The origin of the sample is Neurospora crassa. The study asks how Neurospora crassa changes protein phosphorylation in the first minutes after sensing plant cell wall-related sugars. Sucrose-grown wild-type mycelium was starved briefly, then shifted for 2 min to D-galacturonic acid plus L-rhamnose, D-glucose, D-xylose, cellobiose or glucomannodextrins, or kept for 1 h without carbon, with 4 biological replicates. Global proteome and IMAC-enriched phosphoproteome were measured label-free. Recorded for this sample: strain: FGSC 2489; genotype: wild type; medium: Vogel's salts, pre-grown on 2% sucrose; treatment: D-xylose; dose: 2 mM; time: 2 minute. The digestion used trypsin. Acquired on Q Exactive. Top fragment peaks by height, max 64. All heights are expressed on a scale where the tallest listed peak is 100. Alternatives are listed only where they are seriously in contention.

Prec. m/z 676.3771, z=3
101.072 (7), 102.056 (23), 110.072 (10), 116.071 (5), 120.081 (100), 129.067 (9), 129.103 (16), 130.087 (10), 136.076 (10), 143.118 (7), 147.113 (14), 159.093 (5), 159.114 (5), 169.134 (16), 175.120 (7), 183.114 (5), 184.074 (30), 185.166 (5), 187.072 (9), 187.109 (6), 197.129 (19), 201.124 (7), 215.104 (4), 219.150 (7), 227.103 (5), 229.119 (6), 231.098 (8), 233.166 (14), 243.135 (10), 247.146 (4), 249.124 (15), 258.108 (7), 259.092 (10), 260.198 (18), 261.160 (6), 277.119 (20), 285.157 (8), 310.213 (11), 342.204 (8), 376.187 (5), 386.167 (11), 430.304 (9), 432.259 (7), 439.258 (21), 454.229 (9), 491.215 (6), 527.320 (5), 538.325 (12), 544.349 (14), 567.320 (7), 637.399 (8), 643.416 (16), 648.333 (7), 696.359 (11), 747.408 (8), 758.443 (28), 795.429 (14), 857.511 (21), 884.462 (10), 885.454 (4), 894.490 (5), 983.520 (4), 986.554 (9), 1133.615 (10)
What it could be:
1) AGEPVLEVVFEVDVNGILK (99%)
Formula: C93H151N21O29; Calculated mass: 2026.0987 Da; Matched intensity: 77%; Bonds covered: 15 of 18; Protein: non-chaperonin molecular chaperone ATPase (hsp70-2, Q7RW06); Position in protein: 445-463; Organism: Neurospora crassa; Neutral mass: 2026.109 Da
Interpreted peaks: imm. F at 120.08, y7 at 758.44, imm. E at 102.06, internal EPVL at 439.26, y8 at 857.51, internal FE at 277.12, internal PV at 197.13, y2 at 260.20, internal PV-CO at 169.13, y1-H2O at 129.10, y6 at 643.42, internal FE-CO at 249.12, y1 at 147.11, y5 at 544.35, b8 at 795.43, internal PVLEV at 538.33, internal PVL at 310.21, internal DVNG at 386.17, b7 at 696.36, y10 at 1133.62, internal LE at 243.14, y1-NH3 at 130.09, b2 at 129.07, y9 at 986.55, y4 at 430.30, internal GE at 187.07, b5 at 454.23, internal VLE at 342.20, internal NGI at 285.16, internal VF-CO at 219.15, internal EV-CO at 201.12, a2 at 101.07, b6 at 567.32, b3 at 258.11, internal EV at 229.12, internal FEVD at 491.22, internal VD-CO at 187.11, b9 at 894.49, internal EP at 227.10, internal VFE at 376.19, y5-NH3 at 527.32, internal VF at 247.15, internal VD at 215.10